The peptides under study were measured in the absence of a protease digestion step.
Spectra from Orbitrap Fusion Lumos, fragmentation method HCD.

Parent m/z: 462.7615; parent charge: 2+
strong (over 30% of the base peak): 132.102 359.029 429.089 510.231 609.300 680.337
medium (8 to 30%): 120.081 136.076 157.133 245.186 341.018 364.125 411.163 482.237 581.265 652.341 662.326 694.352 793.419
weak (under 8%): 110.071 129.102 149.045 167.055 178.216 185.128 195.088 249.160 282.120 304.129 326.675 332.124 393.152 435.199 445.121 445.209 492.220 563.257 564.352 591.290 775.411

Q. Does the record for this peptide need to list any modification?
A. Negative.

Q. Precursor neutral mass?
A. By the relation M = (m/z − 1.00728) × 2, M is 923.508 Da.

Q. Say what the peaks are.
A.
680.337  b7
609.300  b6
132.102  y1
510.231  b5
662.326  b7-H2O
652.341  a7
245.186  y2
411.163  b4
793.419  b8
157.133  internal-AI-CO
482.237  a5
195.088  b2
110.071  immonium H
591.290  b6-H2O
185.128  internal-AI
492.220  b5-H2O
282.120  b3
393.152  b4-H2O
775.411  b8-H2O

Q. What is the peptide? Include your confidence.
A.
  GHSEVVAIL (high, 99%)

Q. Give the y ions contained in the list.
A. y1 and y2.

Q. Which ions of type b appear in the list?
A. b2, b3, b4, b5, b6, b7 and b8.

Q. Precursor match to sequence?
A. Computed m/z 462.7611, giving +0.9 ppm error.